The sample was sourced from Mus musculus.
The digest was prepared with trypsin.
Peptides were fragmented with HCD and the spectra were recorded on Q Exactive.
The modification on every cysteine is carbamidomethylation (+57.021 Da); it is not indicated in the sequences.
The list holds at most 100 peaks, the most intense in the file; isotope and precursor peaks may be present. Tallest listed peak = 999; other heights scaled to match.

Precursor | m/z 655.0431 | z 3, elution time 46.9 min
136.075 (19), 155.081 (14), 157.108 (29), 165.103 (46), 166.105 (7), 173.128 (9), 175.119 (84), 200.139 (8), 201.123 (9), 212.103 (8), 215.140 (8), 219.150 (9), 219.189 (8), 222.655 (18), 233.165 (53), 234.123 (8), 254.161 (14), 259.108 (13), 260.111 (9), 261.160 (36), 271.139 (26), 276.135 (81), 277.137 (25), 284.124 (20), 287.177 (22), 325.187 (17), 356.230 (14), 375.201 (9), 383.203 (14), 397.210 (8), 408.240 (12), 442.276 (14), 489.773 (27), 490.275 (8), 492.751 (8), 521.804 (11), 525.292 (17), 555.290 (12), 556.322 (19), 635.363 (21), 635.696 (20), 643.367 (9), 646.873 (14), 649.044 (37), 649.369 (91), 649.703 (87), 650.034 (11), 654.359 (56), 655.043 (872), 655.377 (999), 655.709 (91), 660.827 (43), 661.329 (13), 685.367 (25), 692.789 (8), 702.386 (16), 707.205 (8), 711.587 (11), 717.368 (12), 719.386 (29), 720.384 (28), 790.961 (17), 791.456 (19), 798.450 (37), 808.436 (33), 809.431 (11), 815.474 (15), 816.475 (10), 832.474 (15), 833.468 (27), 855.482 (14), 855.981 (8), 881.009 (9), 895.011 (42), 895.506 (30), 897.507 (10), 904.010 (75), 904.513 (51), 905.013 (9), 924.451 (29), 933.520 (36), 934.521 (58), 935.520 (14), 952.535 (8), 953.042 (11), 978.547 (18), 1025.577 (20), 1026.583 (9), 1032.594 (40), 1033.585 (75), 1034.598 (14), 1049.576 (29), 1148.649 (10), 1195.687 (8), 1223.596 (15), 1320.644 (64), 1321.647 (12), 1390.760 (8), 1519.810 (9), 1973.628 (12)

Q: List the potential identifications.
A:
  RPEATVPGLGAVLEELRR [very strong]

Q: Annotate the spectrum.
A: 175.119 -> y1, 222.655 -> y3++, 287.177 -> y4++, 702.386 -> y5, 815.474 -> y6, 408.240 -> y6++, 521.804 -> y9++, 790.961 -> y15++, 855.482 -> y16++, 904.010 -> y17++, 254.161 -> b2, 383.203 -> b3, 555.290 -> b5, 808.436 -> b8, 978.547 -> b10, 489.773 -> b10++, 1049.576 -> b11, 525.292 -> b11++, 1148.649 -> b12, 1390.760 -> b14, 1519.810 -> b15, 895.011 -> b17++, 157.108 -> y1-H2O, 556.322 -> y4-NH3, 685.367 -> y5-NH3, 798.450 -> y6-NH3, 897.507 -> y7-NH3, 1025.577 -> y9-NH3, 1195.687 -> y11-NH3, 646.873 -> y12-NH3++, 649.044 -> prec-H2O+++, 649.369 -> prec-NH3+++, 655.043 -> prec+++, 155.081 -> internal-PG, 173.128 -> internal-TV-CO, 201.123 -> internal-TV, 325.187 -> internal-PGLG, 490.275 -> b10++ isotope, 649.703 -> prec-NH3+++ isotope, 650.034 -> prec-NH3+++ 2nd isotope, 655.377 -> prec+++ isotope, 655.709 -> prec+++ 2nd isotope, 791.456 -> y15++ isotope, 816.475 -> y6 isotope, 855.981 -> y16++ isotope, 895.506 -> b17++ isotope, 904.513 -> y17++ isotope, 905.013 -> y17++ 2nd isotope, 1026.583 -> y9-NH3 isotope

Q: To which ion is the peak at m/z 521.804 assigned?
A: The ion y9++ accounts for m/z 521.804: the last 9 residues (GAVLEELRR), charge 2+.

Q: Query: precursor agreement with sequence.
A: The calculated m/z equals 655.0410; accordingly, the error equals +3.3 ppm.

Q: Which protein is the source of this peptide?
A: Pentraxin-related protein PTX3 (Ptx3, P48759), residues 141 to 158.